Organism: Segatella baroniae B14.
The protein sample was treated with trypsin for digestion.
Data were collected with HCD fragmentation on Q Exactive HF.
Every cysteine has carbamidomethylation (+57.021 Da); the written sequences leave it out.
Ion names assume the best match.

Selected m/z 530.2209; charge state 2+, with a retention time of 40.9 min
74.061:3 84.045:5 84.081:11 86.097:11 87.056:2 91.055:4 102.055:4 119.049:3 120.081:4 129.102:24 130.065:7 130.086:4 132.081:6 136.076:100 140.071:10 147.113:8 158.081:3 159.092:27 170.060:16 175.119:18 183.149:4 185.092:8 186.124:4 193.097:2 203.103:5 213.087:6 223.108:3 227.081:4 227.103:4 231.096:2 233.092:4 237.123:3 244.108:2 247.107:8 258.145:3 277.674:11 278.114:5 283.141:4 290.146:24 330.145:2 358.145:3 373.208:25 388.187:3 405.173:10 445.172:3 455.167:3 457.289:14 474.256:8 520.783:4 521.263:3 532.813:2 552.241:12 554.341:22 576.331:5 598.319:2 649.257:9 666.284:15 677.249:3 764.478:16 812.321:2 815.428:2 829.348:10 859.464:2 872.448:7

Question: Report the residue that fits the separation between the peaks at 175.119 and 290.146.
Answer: Peak-to-peak difference 115.027; matches aspartate (D), residue mass 115.027.

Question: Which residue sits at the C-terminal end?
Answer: R, arginine.

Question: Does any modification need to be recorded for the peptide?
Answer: No reportable modification.

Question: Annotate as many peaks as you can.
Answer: 74.06 = immonium T, 84.05 = immonium E-H2O, 87.06 = immonium N, 102.06 = a1, 120.08 = immonium F, 136.08 = immonium Y, 175.12 = y1, 203.10 = a2, 213.09 = b2-H2O, 231.10 = b2, 290.15 = y2, 405.17 = y3, 552.24 = y4, 649.26 = y5-NH3, 666.28 = y5, 812.32 = y6-NH3, 829.35 = y6

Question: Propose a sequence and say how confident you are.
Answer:
* ETYNFDDR (confident, 99%)
Probable co-eluting peptide: WGNNITPEK [z=2] - 147.11 = y1, 244.11 = b2, 373.21 = y3, 474.26 = y4, 815.43 = y7, 872.45 = y8